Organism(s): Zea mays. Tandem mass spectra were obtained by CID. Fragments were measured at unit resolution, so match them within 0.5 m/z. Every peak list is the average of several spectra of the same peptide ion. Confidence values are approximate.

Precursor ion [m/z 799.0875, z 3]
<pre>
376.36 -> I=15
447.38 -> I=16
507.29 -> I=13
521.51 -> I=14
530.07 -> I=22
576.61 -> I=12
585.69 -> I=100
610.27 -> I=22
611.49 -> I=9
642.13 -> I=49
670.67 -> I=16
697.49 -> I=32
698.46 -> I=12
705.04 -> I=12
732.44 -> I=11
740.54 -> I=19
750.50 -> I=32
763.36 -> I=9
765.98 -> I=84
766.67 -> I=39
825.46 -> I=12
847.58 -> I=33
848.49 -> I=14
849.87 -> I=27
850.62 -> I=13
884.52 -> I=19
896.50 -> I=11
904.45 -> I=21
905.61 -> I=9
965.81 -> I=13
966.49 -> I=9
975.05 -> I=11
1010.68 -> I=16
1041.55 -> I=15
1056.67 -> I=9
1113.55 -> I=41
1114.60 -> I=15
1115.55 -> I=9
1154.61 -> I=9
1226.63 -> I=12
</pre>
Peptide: [TMT6plex]-IFLEDGHQIGC[Carbamidomethyl]AQSYAK[TMT6plex] [0.99]
Modified residues: a TMT 6/10/11-plex tag on the N-terminus, carbamidomethylation on C11 and a TMT 6/10/11-plex tag on K17
Formula: C101[13C]8H169N25[15N]2O31S
Calculated mass: 2394.2408 Da
Matched intensity: 78%
Residues the ladder does not order: I1-E4
Peak labels:
- y1, 376.36
- y2, 447.38
- y3, 610.27
- y4, 697.49
- y5, 825.46
- y6, 896.50
- y7, 1056.67
- y8, 1113.55
- y9, 1226.63
- b4, 732.44
- b5, 847.58
- b6, 904.45
- b7, 1041.55
- b7²⁺, 521.51
- b8²⁺, 585.69
- b9²⁺, 642.13
- b10²⁺, 670.67
- b11²⁺, 750.50
- b13²⁺, 849.87
- b15²⁺, 975.05
- b16²⁺, 1010.68
- y12-H2O²⁺, 765.98
- b14-H2O²⁺, 884.52
- y4 isotope, 698.46
- b5 isotope, 848.49
- b6 isotope, 905.61
- y8 isotope, 1114.60